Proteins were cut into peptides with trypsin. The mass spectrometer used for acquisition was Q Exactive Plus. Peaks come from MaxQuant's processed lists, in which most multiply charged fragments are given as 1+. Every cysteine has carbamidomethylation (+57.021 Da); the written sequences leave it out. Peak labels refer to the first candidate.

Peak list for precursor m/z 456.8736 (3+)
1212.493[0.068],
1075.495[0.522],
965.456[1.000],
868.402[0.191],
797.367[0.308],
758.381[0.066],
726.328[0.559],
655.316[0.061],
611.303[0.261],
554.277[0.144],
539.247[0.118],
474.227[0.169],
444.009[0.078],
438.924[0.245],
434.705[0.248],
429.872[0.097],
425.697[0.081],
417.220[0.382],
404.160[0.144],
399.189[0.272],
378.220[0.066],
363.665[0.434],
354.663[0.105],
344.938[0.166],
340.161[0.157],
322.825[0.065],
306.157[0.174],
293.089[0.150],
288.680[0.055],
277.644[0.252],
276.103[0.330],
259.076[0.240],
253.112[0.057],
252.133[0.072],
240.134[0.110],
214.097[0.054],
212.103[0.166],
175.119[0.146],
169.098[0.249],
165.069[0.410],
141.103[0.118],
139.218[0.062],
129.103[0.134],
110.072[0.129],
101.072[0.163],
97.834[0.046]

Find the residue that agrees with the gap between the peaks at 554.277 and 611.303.
Here the gap is 57.026, a match for glycine (G) with its residue mass of 57.021.

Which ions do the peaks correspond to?
  101.072 imm. Q
  110.072 imm. H
  141.103 internal PA-CO
  169.098 internal PA
  175.119 y1
  212.103 b2-CH4SO
  240.134 internal PAA
  259.076 b2-NH3
  276.103 b2
  277.644 y5++
  306.157 y6++
  340.161 b3-CH4SO
  363.665 y7++
  399.189 y8++
  404.160 b3
  417.220 y4
  434.705 y9++
  554.277 y5
  611.303 y6
  726.328 y7
  797.367 y8
  868.402 y9
  965.456 y10

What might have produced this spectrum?
M[Oxidation]QQPAAN[Deamidated]GHGNAR (confident, 99%)

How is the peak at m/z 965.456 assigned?
m/z: 965.456 | Ion: y10 | Description: the last 10 residues (PAANGHGNAR), charge 1+

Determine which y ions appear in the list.
y1, y4, y5, y6, y7, y8, y9 and y10.

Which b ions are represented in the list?
b2 and b3.

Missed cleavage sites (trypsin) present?
There are none.